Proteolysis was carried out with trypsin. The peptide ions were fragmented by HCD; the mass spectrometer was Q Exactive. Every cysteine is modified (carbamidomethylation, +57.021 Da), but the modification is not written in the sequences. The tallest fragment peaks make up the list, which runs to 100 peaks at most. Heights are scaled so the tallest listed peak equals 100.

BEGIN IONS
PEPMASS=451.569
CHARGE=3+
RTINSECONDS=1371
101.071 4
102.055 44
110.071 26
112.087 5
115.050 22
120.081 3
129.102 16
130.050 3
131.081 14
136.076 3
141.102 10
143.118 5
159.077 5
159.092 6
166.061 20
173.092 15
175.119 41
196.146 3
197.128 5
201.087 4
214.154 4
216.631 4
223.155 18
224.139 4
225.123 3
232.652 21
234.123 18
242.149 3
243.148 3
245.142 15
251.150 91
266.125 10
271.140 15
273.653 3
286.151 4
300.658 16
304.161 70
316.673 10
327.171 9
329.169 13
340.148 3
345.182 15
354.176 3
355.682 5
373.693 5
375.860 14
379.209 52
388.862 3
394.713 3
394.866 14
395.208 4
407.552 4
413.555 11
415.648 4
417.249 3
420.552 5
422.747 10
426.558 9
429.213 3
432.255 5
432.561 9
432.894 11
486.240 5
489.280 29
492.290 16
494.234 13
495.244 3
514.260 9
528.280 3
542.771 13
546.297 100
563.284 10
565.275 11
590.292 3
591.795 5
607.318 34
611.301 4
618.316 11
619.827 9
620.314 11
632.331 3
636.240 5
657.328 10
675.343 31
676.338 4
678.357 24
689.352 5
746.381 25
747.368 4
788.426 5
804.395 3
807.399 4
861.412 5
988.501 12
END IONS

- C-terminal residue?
  R, that is, arginine.

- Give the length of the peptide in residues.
  Number of residues: 10.

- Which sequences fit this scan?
  LHQLDAEK[GG]ER (high)

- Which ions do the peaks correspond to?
  101.071	immonium Q
102.055	immonium E
110.071	immonium H
112.087	immonium R-NH3
173.092	int(AE-CO)
175.119	y1
201.087	int(AE)
214.154	int(QL-CO)
223.155	a2
242.149	int(QL)
251.150	b2
266.125	int(HQ)
273.653	y3^2
286.151	y2-H2O
304.161	y2
329.169	y4-H2O^2
373.693	y5^2
379.209	b3
492.290	b4
494.234	int(HQLD)
542.771	y8-H2O^2
546.297	y3
590.292	b5-NH3
607.318	b5
611.301	y9-H2O^2
657.328	y4-H2O
675.343	y4
678.357	b6
746.381	y5
807.399	b7
861.412	y6

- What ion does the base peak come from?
  m/z 546.297 represents y3, namely the last 3 residues (KER), charge 1+.

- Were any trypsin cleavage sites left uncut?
  Missed sites: 0.

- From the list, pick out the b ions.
  b2, b3, b4, b5, b6 and b7.